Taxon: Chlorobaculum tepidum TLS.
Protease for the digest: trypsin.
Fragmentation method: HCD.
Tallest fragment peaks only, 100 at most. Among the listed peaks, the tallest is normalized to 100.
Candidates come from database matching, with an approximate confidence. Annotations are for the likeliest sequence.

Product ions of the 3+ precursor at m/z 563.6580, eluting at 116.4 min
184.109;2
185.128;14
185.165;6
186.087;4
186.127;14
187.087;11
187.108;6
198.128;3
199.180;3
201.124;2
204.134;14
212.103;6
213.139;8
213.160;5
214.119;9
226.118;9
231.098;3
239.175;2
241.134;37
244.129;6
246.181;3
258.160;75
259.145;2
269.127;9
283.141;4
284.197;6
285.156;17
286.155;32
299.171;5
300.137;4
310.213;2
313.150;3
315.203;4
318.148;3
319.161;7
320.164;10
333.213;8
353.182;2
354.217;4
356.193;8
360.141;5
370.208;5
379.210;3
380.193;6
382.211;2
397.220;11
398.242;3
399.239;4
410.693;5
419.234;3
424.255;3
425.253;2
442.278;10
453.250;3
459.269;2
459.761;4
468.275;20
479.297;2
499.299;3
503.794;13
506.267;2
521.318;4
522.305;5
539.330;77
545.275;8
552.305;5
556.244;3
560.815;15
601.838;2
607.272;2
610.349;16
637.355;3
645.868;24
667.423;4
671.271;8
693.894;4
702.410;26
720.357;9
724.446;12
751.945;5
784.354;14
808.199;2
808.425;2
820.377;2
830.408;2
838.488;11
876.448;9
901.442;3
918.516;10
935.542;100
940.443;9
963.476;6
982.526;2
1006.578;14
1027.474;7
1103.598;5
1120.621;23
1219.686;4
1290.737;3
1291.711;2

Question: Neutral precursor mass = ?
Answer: 1687.952 Da, i.e. (m/z − 1.00728) × 3.

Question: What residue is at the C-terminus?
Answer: R (arginine).

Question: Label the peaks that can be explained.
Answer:
442.28: y4
539.33: y5 +P
667.42: y6 +K
724.45: y7 +G
838.49: y8 +N
935.54: y9 +P
468.28: y9++
1006.58: y10 +A
503.79: y10++
1120.62: y11 +N
560.82: y11++
1219.69: y12 +V
610.35: y12++
1290.74: y13 +A
645.87: y13++
702.41: y14++ +I
751.95: y15++ +V
286.16: b2 +WV
399.24: b3 +I
425.25: y4-NH3
522.31: y5-NH3
354.22: y7-NH3++
918.52: y9-NH3
459.76: y9-NH3++
1103.60: y11-NH3
552.31: y11-NH3++
601.84: y12-NH3++
637.36: y13-NH3++
693.89: y14-NH3++
258.16: a2
184.11: internal PN-CO
185.13: internal IA
185.17: internal VI-CO
186.09: internal NA
212.10: internal PN
213.16: internal VI
214.12: internal VN
283.14: internal NAP
284.20: internal VIA
285.16: internal AVN
356.19: internal AVNA
382.21: internal VNAP
397.22: internal PNGK
398.24: internal IAVN

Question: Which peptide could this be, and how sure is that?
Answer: WVIAVNAPNGKPPGIR (0.99)

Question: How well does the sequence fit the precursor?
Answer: That is an error of 0.0 ppm, since the calculated m/z is 563.6580.